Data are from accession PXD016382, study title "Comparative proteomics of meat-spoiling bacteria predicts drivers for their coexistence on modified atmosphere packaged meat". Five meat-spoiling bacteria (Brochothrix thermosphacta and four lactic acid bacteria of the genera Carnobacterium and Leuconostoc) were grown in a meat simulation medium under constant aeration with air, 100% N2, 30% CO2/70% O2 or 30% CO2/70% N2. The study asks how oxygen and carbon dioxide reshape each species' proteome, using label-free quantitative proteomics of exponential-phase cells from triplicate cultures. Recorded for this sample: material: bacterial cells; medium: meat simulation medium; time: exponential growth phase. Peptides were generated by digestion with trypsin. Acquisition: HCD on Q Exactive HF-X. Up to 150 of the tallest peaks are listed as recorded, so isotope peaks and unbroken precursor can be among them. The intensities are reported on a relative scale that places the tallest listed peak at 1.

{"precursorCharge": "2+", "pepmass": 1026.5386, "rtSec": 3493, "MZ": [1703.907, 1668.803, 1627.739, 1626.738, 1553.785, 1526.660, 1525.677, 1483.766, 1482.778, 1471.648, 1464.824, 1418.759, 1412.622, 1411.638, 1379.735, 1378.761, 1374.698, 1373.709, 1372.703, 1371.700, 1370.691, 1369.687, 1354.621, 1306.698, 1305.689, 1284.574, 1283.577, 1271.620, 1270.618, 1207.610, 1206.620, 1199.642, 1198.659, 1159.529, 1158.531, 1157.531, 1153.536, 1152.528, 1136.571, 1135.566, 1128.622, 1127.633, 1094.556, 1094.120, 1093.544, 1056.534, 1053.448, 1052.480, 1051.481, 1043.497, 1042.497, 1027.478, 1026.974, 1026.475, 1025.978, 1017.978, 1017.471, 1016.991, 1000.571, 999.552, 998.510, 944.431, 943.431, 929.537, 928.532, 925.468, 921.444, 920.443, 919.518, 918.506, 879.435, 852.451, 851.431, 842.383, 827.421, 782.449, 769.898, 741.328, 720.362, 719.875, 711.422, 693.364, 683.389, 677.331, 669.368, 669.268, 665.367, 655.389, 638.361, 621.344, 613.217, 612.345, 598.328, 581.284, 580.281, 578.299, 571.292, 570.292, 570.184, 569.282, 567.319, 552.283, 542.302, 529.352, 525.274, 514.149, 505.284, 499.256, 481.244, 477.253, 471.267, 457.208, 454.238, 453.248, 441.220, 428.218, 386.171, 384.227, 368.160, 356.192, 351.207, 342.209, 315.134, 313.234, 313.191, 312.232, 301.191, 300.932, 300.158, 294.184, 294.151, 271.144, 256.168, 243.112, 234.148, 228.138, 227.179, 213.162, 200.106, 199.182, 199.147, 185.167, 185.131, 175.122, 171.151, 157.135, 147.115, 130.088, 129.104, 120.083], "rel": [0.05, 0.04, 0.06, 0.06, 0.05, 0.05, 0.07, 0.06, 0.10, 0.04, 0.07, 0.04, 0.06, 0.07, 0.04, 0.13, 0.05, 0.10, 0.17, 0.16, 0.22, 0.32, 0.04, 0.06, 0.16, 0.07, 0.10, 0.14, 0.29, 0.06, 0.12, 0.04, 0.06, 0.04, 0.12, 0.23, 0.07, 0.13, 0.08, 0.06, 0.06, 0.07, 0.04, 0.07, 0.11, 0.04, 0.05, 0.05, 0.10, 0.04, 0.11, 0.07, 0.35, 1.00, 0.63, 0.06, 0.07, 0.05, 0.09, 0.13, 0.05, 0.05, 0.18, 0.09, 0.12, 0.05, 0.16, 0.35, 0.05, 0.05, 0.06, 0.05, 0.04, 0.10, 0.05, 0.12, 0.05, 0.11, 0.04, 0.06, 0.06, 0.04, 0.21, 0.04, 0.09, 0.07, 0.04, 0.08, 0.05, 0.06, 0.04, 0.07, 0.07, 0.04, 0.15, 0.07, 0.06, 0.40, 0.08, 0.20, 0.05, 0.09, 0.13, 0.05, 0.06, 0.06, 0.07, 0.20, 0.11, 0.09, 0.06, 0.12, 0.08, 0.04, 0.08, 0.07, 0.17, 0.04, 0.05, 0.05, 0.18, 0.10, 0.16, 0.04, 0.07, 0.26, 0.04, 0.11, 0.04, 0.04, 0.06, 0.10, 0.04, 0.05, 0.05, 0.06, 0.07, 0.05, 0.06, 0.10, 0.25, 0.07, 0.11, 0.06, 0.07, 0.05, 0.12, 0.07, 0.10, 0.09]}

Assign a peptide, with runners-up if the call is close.
IAAGADAIVLDVTTGDGAFM[Oxidation]K
ID confidence: 99%
Close rivals: -

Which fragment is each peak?
- 120.083: Imm-F
- 129.104: y1-18
- 130.088: y1-17
- 147.115: y1
- 157.135: a2
- 185.131: b2
- 200.106: int AAG
- 256.168: b3
- 271.144: int AAGA
- 294.151: y2
- 300.158: int DAI
- 313.191: b4
- 315.134: int AGAD
- 384.227: b5
- 441.220: y3
- 481.244: b6-18
- 499.256: b6
- 505.284: y5-64
- 542.302: a7
- 552.283: b7-18
- 569.282: y5
- 570.292: b7
- 571.292: b7 isotope
- 655.389: a8
- 665.367: b8-18
- 677.331: y7-64
- 683.389: b8
- 741.328: y7
- 782.449: b9
- 842.383: y8
- 879.435: y9-64
- 925.468: y19-18^2+
- 943.431: y9
- 944.431: y9 isotope
- 1042.497: y10
- 1043.497: y10 isotope
- 1157.531: y11
- 1158.531: y11 isotope
- 1159.529: y11 2nd isotope
- 1206.620: y12-64
- 1270.618: y12
- 1271.620: y12 isotope
- 1305.689: y13-64
- 1306.698: y13-64 isotope
- 1369.687: y13
- 1370.691: y13 isotope
- 1371.700: y13 2nd isotope
- 1372.703: y13 3rd isotope
- 1482.778: y14
- 1553.785: y15

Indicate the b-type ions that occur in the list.
b2, b3, b4, b5, b6, b7, b8 and b9.

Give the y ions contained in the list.
y1, y2, y3, y5, y7, y8, y9, y10, y11, y12, y13, y14 and y15.

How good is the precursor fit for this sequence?
The computed m/z is 1026.5195; the error is therefore +18.6 ppm.

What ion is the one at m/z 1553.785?
The ion y15 accounts for m/z 1553.785: the last 15 residues (AIVLDVTTGDGAFMK), charge 1+.